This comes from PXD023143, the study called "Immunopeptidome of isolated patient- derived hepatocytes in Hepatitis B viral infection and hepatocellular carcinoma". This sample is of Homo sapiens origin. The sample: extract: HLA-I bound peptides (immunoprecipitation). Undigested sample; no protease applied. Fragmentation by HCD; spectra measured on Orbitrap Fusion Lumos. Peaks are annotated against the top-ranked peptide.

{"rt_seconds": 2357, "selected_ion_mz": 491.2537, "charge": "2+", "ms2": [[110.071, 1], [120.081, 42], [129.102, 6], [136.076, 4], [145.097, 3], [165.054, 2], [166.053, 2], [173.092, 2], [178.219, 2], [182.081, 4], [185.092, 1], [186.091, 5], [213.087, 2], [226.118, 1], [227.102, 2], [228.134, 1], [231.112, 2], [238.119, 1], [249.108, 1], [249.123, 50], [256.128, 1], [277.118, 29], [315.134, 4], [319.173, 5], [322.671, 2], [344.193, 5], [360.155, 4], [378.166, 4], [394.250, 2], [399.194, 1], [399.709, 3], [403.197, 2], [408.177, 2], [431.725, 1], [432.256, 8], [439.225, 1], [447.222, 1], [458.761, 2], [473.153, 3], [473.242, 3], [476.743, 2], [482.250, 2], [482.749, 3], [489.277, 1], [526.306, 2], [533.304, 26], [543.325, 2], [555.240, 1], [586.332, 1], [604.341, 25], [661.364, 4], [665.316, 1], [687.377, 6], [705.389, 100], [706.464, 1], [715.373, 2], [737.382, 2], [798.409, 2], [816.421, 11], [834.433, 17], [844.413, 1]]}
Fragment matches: imm. F (120.081), internal-TA-CO (145.097), internal-TA (173.092), a2+ (249.123), b2+ (277.118), y3+ (319.173), y7-H2O++ (344.193), b3-H2O+ (360.155), b3+ (378.166), y4+ (432.256), prec-H2O++ (482.250), prec-H2O++ isotope (482.749), y5+ (533.304), y6-H2O+ (586.332), y6+ (604.341), y7-H2O+ (687.377), y7+ (705.389), y8-H2O+ (816.421), y8+ (834.433)
Best hit: FETATLRSG
Match probability: 99%
Modifications: none; Mass error: +0.1 ppm; Matched intensity: 80%; Bond coverage: 6 of 8; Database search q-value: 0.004; Species: Homo sapiens; Neutral mass: 980.493 Da; Order taken from the database: R7-G9